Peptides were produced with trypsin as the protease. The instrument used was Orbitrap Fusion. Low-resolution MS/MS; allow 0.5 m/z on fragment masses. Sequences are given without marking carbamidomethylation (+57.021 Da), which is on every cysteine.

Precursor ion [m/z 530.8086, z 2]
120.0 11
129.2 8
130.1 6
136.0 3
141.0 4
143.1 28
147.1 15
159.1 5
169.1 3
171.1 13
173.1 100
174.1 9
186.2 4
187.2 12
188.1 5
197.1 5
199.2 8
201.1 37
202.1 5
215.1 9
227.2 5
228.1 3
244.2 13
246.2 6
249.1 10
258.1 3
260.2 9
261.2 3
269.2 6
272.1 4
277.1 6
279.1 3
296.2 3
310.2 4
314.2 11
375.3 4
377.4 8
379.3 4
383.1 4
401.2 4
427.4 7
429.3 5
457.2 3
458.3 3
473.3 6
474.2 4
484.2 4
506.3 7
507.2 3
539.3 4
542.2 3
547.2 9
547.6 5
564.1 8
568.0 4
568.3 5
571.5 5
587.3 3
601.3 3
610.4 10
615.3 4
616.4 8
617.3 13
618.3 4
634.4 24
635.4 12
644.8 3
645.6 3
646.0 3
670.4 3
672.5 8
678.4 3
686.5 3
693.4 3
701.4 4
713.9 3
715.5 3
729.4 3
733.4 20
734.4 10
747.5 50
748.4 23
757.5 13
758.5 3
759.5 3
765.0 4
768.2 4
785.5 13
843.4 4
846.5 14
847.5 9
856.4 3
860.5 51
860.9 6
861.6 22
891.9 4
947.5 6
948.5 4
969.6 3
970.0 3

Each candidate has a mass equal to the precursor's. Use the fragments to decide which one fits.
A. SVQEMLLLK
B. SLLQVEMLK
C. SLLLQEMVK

C - SLLLQEMVK.

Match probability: 99%
Interpreted peaks:
a(2): 173.1
y(7): 860.5
y(6): 747.5
b(2): 201.1
y(5): 634.4
y(6) iso1: 748.4
y(1): 147.1
y(5)-NH3: 617.3
y(5) iso1: 635.4
b(3): 314.2
y(5)-H2O: 616.4
y(3): 377.4
y(1)-H2O: 129.2
y(4): 506.3
b(4): 427.4
y(2): 246.2
y(5)-NH3 iso1: 618.3
y(7)-NH3: 843.4
b(3)-H2O: 296.2